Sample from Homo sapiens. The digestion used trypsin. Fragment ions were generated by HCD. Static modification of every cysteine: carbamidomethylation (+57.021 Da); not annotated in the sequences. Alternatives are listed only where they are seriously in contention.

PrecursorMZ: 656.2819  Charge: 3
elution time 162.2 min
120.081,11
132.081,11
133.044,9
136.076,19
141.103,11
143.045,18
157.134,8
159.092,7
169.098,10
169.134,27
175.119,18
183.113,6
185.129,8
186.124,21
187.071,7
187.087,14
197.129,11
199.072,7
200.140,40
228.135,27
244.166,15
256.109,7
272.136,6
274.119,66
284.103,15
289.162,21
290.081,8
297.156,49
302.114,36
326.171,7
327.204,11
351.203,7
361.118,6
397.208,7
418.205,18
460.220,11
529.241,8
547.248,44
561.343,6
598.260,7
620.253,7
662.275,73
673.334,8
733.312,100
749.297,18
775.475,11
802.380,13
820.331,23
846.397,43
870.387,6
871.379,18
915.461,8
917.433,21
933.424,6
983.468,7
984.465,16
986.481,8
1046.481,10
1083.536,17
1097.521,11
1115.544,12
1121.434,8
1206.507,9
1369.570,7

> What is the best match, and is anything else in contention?
DWPAQYCEALADEENR [99%]

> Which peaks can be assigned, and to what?
133.044 -> immonium C(cam), 136.076 -> immonium Y, 141.103 -> internal PA-28, 157.134 -> internal AL-28, 159.092 -> immonium W, 169.098 -> internal PA, 175.119 -> y1, 185.129 -> internal AL, 187.071 -> internal AD, 272.136 -> y2-17, 274.119 -> a2, 284.103 -> b2-18, 289.162 -> y2, 290.081 -> internal CE, 297.156 -> internal PAQ, 302.114 -> b2, 361.118 -> internal CEA, 418.205 -> y3, 460.220 -> internal PAQY, 529.241 -> y4-18, 547.248 -> y4, 598.260 -> b5, 620.253 -> internal PAQYC, 662.275 -> y5, 733.312 -> y6, 749.297 -> internal PAQYCE, 846.397 -> y7, 917.433 -> y8, 1046.481 -> y9, 1121.434 -> b9, 1206.507 -> y10, 1369.570 -> y11

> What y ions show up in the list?
y1, y2, y3, y4, y5, y6, y7, y8, y9, y10 and y11.